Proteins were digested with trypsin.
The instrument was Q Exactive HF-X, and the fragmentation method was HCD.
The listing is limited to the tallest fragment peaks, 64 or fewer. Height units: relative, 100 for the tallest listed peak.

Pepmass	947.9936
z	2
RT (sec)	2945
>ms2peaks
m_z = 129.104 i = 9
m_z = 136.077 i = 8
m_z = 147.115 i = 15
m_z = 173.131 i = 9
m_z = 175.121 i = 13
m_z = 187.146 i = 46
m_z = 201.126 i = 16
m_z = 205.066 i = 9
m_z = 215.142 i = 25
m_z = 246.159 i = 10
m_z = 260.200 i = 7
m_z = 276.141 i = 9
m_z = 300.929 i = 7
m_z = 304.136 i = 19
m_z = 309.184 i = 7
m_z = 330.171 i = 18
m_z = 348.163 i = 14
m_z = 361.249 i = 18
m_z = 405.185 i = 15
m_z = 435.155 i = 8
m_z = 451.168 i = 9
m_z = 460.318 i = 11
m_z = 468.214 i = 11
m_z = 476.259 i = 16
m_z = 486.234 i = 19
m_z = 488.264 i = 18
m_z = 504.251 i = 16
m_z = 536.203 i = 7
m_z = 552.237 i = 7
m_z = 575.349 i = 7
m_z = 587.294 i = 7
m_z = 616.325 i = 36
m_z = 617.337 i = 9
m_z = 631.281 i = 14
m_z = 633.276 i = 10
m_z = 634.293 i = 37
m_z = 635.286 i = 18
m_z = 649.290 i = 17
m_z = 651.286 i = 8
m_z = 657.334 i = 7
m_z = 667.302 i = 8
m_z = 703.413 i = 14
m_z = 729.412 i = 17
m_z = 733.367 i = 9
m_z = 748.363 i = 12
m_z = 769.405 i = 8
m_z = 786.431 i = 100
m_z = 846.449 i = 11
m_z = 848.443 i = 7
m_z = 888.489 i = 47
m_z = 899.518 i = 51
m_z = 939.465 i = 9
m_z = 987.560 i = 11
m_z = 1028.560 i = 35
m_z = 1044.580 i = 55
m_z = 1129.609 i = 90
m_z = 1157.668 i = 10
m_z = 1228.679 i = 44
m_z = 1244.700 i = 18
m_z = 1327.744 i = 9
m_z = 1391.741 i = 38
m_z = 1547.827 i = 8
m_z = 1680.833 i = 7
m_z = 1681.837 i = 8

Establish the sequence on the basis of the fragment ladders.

The precursor's neutral mass is 1893.973 Da, given m/z 947.9936 and charge 2+.

y series, C-terminal residue first, counted from water plus a proton (19.018):
y1 175.121: +156.103 = R
y2 246.159: +71.038 = A
y4 488.264: +242.105 = a mass that would fit N + Q
y5 616.325: +128.061 = Q
y6 729.412: +113.087 = L/I
y7 786.431: +57.019 = G
y8 899.518: +113.087 = L/I
y9 1028.560: +129.042 = E
y10 1129.609: +101.049 = T
y11 1228.679: +99.070 = V
y12 1391.741: +163.062 = Y
y? 1680.833: +289.092 = a mass that would fit C + W
Step from the final y ion to the whole peptide (MH+): 214.15 = a mass that would fit L/I + T

b series, N-terminal end first, starting from the mass of a proton (1.007):
b2 215.142: +214.135 = a mass that would fit L/I + T
b3 330.171: +115.029 = D
b? 667.302: +337.131 = residues not identified by this step

Given the precursor mass, the b ion at 330.171 and the y ion at 1391.741 break bonds that are 174.08 apart: perhaps S + S

Together the steps give [gap 214.135]D[gap 174.08]YVTELGLQ[gap 242.105]AR, with each open stretch written as its mass. Leu and Ile weigh the same, so both are written L.

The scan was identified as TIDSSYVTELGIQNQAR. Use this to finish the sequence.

214.135: TI, 214.132 by calculation
174.08: SS, 174.064 by calculation
242.105: NQ, 242.102 by calculation
Peptide mass: 1893.943 Da (calculated).

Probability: 99%
Annotation: y1 = 175.121; y2 = 246.159; y4 = 488.264; y5 = 616.325; y6 = 729.412; y7 = 786.431; y8 = 899.518; y9 = 1028.560; y10 = 1129.609; y11 = 1228.679; y12 = 1391.741; y15 = 1680.833; b2 = 215.142; b3 = 330.171; b6 = 667.302; y7-17 = 769.405; b6-18 = 649.290; b7-18 = 748.363; a2 = 187.146; int VT-28 = 173.131; int VT = 201.126; immonium Y = 136.077; y15 13C = 1681.837